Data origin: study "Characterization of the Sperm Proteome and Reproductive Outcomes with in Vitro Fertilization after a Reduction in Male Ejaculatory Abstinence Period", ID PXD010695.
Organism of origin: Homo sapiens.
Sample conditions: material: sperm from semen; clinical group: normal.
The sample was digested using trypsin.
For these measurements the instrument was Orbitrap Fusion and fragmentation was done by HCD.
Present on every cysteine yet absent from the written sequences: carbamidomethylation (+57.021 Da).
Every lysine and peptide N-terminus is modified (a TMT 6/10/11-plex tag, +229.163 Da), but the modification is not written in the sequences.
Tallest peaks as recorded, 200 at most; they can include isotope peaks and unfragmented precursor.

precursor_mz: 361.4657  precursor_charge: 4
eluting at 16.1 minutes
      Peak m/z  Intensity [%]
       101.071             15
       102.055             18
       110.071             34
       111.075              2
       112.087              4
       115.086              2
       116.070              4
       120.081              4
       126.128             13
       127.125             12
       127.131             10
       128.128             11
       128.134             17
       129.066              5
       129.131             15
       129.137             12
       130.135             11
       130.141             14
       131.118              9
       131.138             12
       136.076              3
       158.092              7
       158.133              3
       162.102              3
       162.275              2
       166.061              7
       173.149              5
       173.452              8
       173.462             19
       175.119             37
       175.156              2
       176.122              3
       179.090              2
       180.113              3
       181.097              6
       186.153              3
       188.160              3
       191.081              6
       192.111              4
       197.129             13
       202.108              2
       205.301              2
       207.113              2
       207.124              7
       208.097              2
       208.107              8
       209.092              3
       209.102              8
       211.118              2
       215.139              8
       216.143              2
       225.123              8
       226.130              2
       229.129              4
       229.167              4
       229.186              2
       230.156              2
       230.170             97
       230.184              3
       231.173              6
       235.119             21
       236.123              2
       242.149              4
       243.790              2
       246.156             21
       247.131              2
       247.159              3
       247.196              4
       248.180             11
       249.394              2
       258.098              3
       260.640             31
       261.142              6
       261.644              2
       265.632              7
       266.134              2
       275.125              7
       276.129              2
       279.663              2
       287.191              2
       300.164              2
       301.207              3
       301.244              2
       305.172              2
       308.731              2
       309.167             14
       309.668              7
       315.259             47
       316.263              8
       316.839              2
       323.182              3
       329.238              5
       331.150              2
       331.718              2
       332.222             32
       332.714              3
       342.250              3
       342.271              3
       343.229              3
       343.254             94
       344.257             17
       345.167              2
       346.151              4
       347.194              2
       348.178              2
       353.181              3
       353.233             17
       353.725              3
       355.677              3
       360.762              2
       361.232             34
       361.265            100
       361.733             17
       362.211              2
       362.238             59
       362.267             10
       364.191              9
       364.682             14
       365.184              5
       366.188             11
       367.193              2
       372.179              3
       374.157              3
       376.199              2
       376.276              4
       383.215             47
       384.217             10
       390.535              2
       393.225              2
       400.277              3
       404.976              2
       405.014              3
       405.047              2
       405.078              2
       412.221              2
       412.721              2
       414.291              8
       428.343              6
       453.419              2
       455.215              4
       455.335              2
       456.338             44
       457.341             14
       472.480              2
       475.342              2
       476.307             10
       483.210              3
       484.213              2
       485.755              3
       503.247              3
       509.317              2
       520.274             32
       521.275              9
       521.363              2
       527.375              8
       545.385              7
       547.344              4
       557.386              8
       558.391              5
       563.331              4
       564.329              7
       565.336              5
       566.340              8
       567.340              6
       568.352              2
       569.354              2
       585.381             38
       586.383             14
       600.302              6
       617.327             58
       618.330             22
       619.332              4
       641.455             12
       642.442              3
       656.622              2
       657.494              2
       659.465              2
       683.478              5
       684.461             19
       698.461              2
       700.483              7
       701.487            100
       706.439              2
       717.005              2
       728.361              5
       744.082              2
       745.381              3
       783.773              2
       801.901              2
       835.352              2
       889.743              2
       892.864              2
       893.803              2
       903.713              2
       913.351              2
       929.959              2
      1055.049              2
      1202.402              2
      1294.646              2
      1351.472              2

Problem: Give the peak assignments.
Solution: 101.071 immonium Q, 102.055 immonium E, 110.071 immonium H, 111.075 immonium H M+1, 112.087 immonium R-17, 126.128 reporter, 127.125 reporter, 127.131 reporter, 128.128 reporter, 128.134 reporter, 129.131 reporter, 129.137 reporter, 130.135 reporter, 130.141 reporter, 131.138 reporter, 158.092 y1-17, 175.119 y1, 176.122 y1 M+1, 192.111 y3^2, 207.124 internal-PH-28, 209.102 internal-HA, 229.129 y2-17, 230.170 cleaved tag, 231.173 cleaved tag M+1, 235.119 internal-PH, 236.123 internal-PH M+1, 242.149 internal-IQ, 246.156 y2, 247.131 internal-HH-28, 247.159 y2 M+1, 260.640 y4^2, 261.142 y4^2 M+1, 261.644 y4^2 M+2, 275.125 internal-HH, 276.129 internal-HH M+1, 309.167 y5^2, 309.668 y5^2 M+1, 315.259 a1, 316.263 a1 M+1, 343.254 b1, 344.257 b1 M+1, 364.682 y6-17^2, 365.184 y6-17^2 M+1, 366.188 y3-17, 367.193 y3-17 M+1, 372.179 internal-PHH, 383.215 y3, 384.217 y3 M+1, 428.343 a2, 456.338 b2, 457.341 b2 M+1, 503.247 y4-17, 520.274 y4, 521.275 y4 M+1, 557.386 a3, 558.391 a3 M+1, 585.381 b3, 586.383 b3 M+1, 600.302 y5-17, 617.327 y5, 618.330 y5 M+1, 619.332 y5 M+2, 698.461 b4, 728.361 y6-17, 745.381 y6

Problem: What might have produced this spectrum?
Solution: {"ILEIQPHHAR": "99%"}

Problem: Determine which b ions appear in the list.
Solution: b1, b2, b3 and b4.

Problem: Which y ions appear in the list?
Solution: y1, y2, y3, y4, y5 and y6.